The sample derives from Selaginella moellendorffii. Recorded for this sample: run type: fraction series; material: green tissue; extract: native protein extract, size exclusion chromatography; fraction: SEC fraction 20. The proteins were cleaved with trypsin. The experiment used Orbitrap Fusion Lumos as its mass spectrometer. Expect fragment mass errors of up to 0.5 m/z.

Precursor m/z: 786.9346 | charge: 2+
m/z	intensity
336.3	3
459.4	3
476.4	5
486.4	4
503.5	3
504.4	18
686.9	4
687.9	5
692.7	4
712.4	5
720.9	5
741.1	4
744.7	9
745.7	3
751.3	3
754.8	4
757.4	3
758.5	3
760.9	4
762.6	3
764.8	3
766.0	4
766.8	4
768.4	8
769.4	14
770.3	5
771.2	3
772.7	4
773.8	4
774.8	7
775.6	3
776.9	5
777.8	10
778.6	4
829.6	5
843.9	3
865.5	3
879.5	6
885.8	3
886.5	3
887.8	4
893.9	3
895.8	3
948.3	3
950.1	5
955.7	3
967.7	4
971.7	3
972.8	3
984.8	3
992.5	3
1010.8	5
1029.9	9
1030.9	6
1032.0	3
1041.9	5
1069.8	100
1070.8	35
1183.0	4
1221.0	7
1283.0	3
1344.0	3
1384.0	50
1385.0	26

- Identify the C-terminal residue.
  Lysine, written K.

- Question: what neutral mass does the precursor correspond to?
  The m/z less the proton mass (1.00728), all multiplied by 2, is 1571.855 Da.

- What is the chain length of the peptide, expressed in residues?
  The peptide is 16 residues long.

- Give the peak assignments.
  y5 (503.5), y8 +GAI (744.7), y9 +V (843.9), y10 +E (972.8), y11 +P (1069.8), y12 +L (1183.0), b5 (504.4), b8 +PEV (829.6), b13 (1283.0), y10-17 (955.7), b7-18 (712.4), a5 (476.4), prec-18^2 (777.8), y8 isotope (745.7)

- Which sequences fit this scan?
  {"GFDALPEVGAIVISGK": "confident"}

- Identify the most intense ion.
  That peak, m/z 1069.8, is y11: the last 11 residues (PEVGAIVISGK), charge 1+.

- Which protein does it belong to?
  Probable enoyl-CoA hydratase, mitochondrial (SELMODRAFT_124433, D8ST25), residues 98 to 113; it is shared, with other genes numbering 1.

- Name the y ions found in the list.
  y5, y8, y9, y10, y11 and y12.

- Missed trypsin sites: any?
  Missed sites: 0.